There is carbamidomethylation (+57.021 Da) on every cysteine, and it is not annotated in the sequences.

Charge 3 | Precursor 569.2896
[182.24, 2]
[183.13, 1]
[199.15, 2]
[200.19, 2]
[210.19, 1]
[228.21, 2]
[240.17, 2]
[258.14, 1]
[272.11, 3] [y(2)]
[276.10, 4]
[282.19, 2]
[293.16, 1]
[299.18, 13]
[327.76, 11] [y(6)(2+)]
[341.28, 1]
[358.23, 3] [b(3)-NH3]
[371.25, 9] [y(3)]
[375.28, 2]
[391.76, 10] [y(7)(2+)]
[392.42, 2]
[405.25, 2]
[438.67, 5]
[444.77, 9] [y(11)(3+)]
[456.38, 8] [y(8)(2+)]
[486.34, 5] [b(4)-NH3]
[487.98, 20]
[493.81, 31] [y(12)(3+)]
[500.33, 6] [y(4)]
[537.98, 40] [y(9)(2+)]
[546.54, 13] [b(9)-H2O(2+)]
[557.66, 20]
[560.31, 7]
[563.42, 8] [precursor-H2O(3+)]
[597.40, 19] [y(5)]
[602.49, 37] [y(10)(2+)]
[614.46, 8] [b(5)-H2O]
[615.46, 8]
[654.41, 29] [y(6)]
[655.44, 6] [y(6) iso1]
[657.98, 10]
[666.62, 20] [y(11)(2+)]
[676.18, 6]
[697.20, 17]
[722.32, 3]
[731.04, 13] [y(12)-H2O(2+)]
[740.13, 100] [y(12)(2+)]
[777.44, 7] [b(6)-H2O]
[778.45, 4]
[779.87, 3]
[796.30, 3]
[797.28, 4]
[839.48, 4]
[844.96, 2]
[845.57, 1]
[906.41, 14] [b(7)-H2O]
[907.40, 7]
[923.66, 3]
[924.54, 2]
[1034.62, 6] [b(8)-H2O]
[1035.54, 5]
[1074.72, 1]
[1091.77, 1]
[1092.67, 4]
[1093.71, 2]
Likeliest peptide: QVFQEYEKGPEVPR
Posterior probability: 99%
Modified residues: none; Elemental formula: C77H116N20O24; Calculated mass: 1704.8471 Da; Error: -0.1 ppm; Share of listed intensity explained: 70%; Backbone bonds with an ion: 11 of 13; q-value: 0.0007; Observed mass: 1704.847 Da; Order not fixed by the main ion series: Q1-V2, P13-R14

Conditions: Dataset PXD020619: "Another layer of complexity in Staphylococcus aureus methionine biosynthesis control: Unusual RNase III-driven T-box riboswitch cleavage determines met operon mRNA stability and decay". Species of origin: Staphylococcus aureus subsp. aureus str. Newman. Sample conditions: strain: Newman; material: cells; medium: chemically defined medium without methionine; treatment: methionine addition after methionine deprivation; dose: 10 mM methionine. The sample was digested using trypsin. Expect fragment mass errors of up to 0.5 m/z.